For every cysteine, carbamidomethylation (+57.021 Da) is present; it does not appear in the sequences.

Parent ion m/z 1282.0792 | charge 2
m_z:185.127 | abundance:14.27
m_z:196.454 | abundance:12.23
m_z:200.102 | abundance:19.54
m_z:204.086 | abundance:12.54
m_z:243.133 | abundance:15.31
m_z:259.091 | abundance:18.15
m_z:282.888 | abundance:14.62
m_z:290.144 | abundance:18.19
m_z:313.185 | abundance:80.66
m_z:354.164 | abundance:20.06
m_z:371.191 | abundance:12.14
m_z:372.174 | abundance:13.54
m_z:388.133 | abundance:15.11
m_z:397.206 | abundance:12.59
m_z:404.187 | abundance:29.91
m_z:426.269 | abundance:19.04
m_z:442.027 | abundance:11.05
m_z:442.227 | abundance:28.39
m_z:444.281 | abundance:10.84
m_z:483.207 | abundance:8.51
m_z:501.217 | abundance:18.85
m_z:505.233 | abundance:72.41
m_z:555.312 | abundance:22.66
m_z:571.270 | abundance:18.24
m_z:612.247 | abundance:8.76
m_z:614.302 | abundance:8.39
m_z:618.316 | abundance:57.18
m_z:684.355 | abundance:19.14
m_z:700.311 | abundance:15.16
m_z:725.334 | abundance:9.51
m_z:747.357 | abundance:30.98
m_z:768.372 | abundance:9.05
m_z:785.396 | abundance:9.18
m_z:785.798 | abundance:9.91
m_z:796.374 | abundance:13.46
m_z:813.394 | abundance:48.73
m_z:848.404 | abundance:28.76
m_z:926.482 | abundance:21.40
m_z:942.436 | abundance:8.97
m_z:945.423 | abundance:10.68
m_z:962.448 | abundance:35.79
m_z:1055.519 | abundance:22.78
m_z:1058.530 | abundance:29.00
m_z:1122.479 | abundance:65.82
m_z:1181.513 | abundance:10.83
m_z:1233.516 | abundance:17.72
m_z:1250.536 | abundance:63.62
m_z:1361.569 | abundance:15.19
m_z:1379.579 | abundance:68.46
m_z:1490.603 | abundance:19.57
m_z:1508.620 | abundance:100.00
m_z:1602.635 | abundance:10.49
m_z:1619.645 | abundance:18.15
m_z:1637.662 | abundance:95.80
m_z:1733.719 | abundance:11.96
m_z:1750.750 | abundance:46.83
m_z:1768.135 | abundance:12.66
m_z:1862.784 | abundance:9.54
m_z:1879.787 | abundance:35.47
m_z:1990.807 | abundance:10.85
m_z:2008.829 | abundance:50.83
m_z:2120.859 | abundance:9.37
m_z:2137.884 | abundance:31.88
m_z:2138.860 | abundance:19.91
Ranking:
1. IAQLEEELEEEQCNTELTNDR [99%]
Modifications: only the fixed ones
Monoisotopic mass: 2562.1392 Da
Precursor error: +1.8 ppm
Matched intensity: 84%
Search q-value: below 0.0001
Protein match: Myosin-9 (MYH9, A0A671YF00)
Location: 1743-1763
Neutral mass: 2562.144 Da
Residues whose order the peaks leave open: I1-A2, D20-R21
Interpreted peaks: [(185.127, "b2"), (200.102, "int(AQ)"), (243.133, "int(LE)"), (259.091, "int(EE)"), (290.144, "y2"), (313.185, "b3"), (354.164, "int(LEE-H2O)"), (371.191, "int(QLE)"), (372.174, "int(LEE)"), (388.133, "int(EEE)"), (404.187, "y3"), (426.269, "b4"), (442.227, "int(AQLE)"), (501.217, "int(LEEE)"), (505.233, "y4"), (555.312, "b5"), (618.316, "y5"), (684.355, "b6"), (747.357, "y6"), (785.396, "a7"), (796.374, "b7-NH3"), (813.394, "b7"), (848.404, "y7"), (926.482, "b8"), (945.423, "y8-NH3"), (962.448, "y8"), (1055.519, "b9"), (1122.479, "y9"), (1233.516, "y10-NH3"), (1250.536, "y10"), (1361.569, "y11-H2O"), (1379.579, "y11"), (1490.603, "y12-H2O"), (1508.620, "y12"), (1619.645, "y13-H2O"), (1637.662, "y13"), (1733.719, "y14-NH3"), (1750.750, "y14"), (1879.787, "y15"), (1990.807, "y16-H2O"), (2008.829, "y16"), (2120.859, "y17-NH3"), (2137.884, "y17")]

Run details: In terms of species, the sample is from Sparus aurata. The digesting enzyme was trypsin. Run on Q Exactive.